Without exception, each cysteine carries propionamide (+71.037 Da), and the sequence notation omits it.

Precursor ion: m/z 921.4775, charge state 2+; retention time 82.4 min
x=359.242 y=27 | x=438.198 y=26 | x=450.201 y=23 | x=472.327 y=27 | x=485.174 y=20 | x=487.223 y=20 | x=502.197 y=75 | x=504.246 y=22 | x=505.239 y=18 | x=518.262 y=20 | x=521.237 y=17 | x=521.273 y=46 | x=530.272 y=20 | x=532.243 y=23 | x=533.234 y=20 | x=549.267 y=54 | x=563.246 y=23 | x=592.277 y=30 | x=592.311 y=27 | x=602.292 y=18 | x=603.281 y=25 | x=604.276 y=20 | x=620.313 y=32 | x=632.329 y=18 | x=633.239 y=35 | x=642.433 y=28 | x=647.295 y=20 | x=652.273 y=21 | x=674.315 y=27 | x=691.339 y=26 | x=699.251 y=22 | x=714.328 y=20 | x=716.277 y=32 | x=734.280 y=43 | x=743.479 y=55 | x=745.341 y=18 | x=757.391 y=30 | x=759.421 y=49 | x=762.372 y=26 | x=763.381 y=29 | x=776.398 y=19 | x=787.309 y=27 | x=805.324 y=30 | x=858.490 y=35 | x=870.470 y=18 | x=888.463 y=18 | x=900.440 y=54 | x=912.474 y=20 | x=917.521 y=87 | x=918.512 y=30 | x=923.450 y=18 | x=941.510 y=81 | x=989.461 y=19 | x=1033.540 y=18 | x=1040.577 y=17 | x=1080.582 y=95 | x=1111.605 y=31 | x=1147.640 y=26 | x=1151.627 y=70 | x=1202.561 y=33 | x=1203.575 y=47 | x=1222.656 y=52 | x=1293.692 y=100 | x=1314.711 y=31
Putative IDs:
  GLTNYAAAYCTGLLLAR (secure, 99%)
Molecular formula: C82H132N22O24S; Monoisotopic mass: 1840.9506 Da; Precursor mass error: -5.5 ppm; Explained intensity: 43%; Bonds covered: 9 of 16; Species: Homo sapiens; Precursor neutral mass: 1840.940 Da; Specificity: one end was not made by the enzyme; Order not fixed by the main ion series: G1-Y5, G12-L13, L15-R17
Peak annotations: y3 at 359.24; int(TNYA) at 450.20; y4 at 472.33; a5 at 521.27; b5-NH3 at 532.24; b5 at 549.27; a6 at 592.31; b6-H2O at 602.29; b6-NH3 at 603.28; b6 at 620.31; y6 at 642.43; b7-NH3 at 674.32; b7 at 691.34; y7 at 743.48; b8-NH3 at 745.34; b8 at 762.37; p-H2O²⁺ at 912.47; y8 at 917.52; y9 at 1080.58; y10 at 1151.63; y11 at 1222.66; y12 at 1293.69

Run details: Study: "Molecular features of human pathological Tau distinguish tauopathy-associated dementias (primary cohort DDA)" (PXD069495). The sample was taken from Homo sapiens. Conditions of this sample: material: cerebral cortex; clinical group: Alzheimer disease; extract: sarkosyl-insoluble fraction. Proteins were subjected to digestion with trypsin. The instrument in this experiment was timsTOF Pro.